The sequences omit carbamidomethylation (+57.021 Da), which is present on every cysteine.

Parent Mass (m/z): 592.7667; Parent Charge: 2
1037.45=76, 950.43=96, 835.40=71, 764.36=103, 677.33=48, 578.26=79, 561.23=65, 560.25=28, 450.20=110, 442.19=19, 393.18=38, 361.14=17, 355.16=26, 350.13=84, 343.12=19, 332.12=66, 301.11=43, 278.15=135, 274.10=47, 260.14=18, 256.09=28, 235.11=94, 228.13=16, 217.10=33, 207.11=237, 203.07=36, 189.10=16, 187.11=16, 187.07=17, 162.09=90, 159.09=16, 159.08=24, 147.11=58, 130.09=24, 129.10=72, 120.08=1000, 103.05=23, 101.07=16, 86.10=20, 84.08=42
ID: FSDASVQGDMK
Probability: 0.99
PTMs: none | Monoisotopic mass: 1183.5179 Da | Error: +0.8 ppm | Neutral mass: 1183.519 Da | Residues the ladder does not order: none
Peak assignments: y1 147.11, y2 278.15, y3 393.18, y4 450.20, y5 578.26, y6 677.33, y7 764.36, y8 835.40, y9 950.43, y10 1037.45, b2 235.11, b3 350.13, y1-H2O 129.10, y1-NH3 130.09, y2-H2O 260.14, y5-H2O 560.25, y5-NH3 561.23, b2-H2O 217.10, b3-H2O 332.12, a2 207.11, int(AS) 159.08, int(DA) 187.07, int(SV) 187.11, int(SD) 203.07, int(VQ) 228.13, int(SDA-H2O) 256.09, int(SDA) 274.10, int(QGD) 301.11, int(SDAS) 361.14, imm K-NH3 84.08, imm Q 101.07, imm F 120.08

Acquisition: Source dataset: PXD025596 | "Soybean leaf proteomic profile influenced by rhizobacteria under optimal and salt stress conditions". Biological source: Glycine max. Sample conditions: material: leaf; setting: growth chamber, vermiculite; time: 28 days after planting. Proteins were proteolysed with trypsin. The experiment used Q Exactive HF as its mass spectrometer.